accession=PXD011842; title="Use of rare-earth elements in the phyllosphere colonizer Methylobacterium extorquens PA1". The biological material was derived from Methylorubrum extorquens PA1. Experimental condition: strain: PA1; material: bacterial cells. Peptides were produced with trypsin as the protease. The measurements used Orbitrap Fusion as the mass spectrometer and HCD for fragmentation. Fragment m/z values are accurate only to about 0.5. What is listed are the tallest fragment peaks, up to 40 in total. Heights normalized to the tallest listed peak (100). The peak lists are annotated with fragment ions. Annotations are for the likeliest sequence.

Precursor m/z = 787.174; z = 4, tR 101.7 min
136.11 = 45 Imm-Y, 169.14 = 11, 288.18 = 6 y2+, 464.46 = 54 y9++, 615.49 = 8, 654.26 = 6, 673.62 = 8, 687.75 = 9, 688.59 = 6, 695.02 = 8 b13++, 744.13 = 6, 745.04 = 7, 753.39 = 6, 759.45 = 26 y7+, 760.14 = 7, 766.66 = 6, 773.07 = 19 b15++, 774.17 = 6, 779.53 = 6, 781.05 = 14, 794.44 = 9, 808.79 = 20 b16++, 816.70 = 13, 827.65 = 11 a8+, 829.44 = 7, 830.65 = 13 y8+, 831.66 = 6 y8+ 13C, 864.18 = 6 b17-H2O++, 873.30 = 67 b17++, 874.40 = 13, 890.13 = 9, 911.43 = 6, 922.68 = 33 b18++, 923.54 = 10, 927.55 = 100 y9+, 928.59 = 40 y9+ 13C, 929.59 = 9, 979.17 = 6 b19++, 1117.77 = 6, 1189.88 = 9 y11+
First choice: LAWQLGGEHVPAEVGAEVLYVPASAAELIR
Confidence in the match: highly likely, 90%
Other possibilities: none found
Modified residues: none | Monoisotopic mass: 3144.6608 Da | Protein match: Urease accessory protein UreE (ureE, A0A1S1P7K5) | Location: 91-120 | Precursor neutral mass: 3144.667 Da | Order not fixed by the main ion series: L1-E13, V14-G15, Y20-V21, S24-L28, I29-R30